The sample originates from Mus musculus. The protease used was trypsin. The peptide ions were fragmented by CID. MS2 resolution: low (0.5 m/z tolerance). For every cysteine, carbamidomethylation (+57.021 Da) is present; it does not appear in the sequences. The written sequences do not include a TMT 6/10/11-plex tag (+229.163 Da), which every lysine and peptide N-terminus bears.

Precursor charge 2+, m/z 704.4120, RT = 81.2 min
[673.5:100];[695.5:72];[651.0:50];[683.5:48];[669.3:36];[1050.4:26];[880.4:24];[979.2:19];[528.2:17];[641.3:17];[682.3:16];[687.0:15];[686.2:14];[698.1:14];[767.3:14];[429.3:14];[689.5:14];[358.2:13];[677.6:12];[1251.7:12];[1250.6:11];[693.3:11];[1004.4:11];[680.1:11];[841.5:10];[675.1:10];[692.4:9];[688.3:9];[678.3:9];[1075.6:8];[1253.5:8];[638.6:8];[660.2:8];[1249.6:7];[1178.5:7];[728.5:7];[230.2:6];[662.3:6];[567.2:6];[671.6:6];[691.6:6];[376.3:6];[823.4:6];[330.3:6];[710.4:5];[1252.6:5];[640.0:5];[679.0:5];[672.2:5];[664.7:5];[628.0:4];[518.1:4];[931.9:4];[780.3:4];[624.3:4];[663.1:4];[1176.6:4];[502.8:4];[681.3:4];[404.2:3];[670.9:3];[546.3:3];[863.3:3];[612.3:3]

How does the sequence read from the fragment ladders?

The precursor has m/z 704.4120 and charge 2+, which gives a neutral mass of 1406.809 Da.

Beginning at water plus a proton (19.018), read the y ions from the C-terminus:
y? 404.2: +385.2 = an open gap
y? 567.2: +163.0 = Y
y? 680.1: +112.9 = L/I
y? 767.3: +87.2 = S
y? 880.4: +113.1 = L/I
y? 979.2: +98.8 = V
y? 1050.4: +71.2 = A
From the last y ion to the intact peptide (MH+): 357.4 = Q with the terminal +229.16

The b series goes from the N-terminus, and its starting value is a proton (1.007):
b1 358.2: +357.2 = Q with the terminal +229.16
b2 429.3: +71.1 = A
b3 528.2: +98.9 = V
b4 641.3: +113.1 = L/I
b5 728.5: +87.2 = S
b6 841.5: +113.0 = L/I
b7 1004.4: +162.9 = Y
b8 1075.6: +71.2 = A
b9 1176.6: +101.0 = T
Delta (MH+ - H2O - last b): 213.2 = possibly G + R, or N + V

Reading, N- to C-terminus: QAVLSLYAT<gap 213.2> (unresolved stretches are given as masses). Any L could be I.

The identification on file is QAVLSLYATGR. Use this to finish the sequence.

213.2 Da is GR, whose residues add up to 213.123.
The whole peptide comes to 1406.808 Da, against 1406.809 measured.

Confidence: 99%
Peak annotations: y4+ 404.2, y5+ 567.2, y6+ 680.1, y7+ 767.3, y8+ 880.4, y9+ 979.2, y10+ 1050.4, b1+ 358.2, b2+ 429.3, b3+ 528.2, b4+ 641.3, b5+ 728.5, b6+ 841.5, b7+ 1004.4, b8+ 1075.6, b9+ 1176.6, y6-H2O+ 662.3, y8-NH3+ 863.3, b4-NH3+ 624.3, b5-H2O+ 710.4, b6-H2O+ 823.4, a1+ 330.3, precursor-H2O++ 695.5